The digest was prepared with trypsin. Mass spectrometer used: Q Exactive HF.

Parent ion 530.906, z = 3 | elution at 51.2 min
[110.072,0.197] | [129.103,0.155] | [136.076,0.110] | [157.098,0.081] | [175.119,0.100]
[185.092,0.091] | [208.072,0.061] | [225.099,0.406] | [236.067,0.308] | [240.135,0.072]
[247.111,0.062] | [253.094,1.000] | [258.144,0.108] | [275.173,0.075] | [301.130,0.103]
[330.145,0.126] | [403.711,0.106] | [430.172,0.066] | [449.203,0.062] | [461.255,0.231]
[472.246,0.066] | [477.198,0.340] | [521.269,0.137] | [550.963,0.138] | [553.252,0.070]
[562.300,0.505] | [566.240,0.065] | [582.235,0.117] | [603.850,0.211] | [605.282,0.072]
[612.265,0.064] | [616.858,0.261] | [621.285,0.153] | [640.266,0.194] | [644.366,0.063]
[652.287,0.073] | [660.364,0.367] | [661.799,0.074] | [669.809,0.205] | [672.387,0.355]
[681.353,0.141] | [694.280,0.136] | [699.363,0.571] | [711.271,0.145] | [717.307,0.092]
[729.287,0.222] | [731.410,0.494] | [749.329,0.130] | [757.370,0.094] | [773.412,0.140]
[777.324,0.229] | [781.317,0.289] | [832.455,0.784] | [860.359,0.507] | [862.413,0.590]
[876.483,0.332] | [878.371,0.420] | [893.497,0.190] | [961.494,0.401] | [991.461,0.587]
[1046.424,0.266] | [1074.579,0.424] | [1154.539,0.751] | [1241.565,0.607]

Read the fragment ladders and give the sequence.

Precursor m/z 530.906 at 3+ works out to 1589.696 Da neutral mass.

Starting from water plus a proton (19.018), the y series reads from the C-terminus:
y2 275.173: +256.155 = possibly K + Q (order not shown)
y3 461.255: +186.082 = W
y4 562.300: +101.045 = T
y5 699.363: +137.063 = H
y6 862.413: +163.050 = Y
y7 991.461: +129.048 = E
y8 1154.539: +163.078 = Y
y9 1241.565: +87.026 = S
MH+ exceeds the last y ion by 349.14, corresponding to possibly W + Y (order not shown)

From the N-terminus, the b series, with one proton (1.007) as its origin:
b2 253.094: +252.087 = possibly D + H (order not shown)
b ion 729.287: +476.193 = a gap of unknown composition

Given the precursor mass, the b ion at 253.094 and the y ion at 1241.565 break bonds that are 97.05 apart: P

Putting the steps together: [gap 252.087]PSYEYHTW[gap 256.155]. This is not a full sequence.

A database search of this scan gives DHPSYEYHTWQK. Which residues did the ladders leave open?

- DH: calculated 252.086, observed 252.087
- QK: calculated 256.154, observed 256.155
Total: 1589.690 Da calculated, 1589.696 Da from the precursor.

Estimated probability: 0.99
Marked peaks: 275.173 -> y2 | 461.255 -> y3 | 562.300 -> y4 | 699.363 -> y5 | 862.413 -> y6 | 991.461 -> y7 | 1154.539 -> y8 | 1241.565 -> y9 | 621.285 -> y9++ | 669.809 -> y10++ | 253.094 -> b2 | 729.287 -> b6 | 129.103 -> y1-H2O | 258.144 -> y2-NH3 | 681.353 -> y5-H2O | 582.235 -> b5-H2O | 711.271 -> b6-H2O | 225.099 -> a2 | 157.098 -> internal PS-CO | 185.092 -> internal PS | 301.130 -> internal YH | 430.172 -> internal EYH | 477.198 -> internal PSYE | 553.252 -> internal HTWQ | 640.266 -> internal PSYEY | 777.324 -> internal PSYEYH | 110.072 -> imm H | 136.076 -> imm Y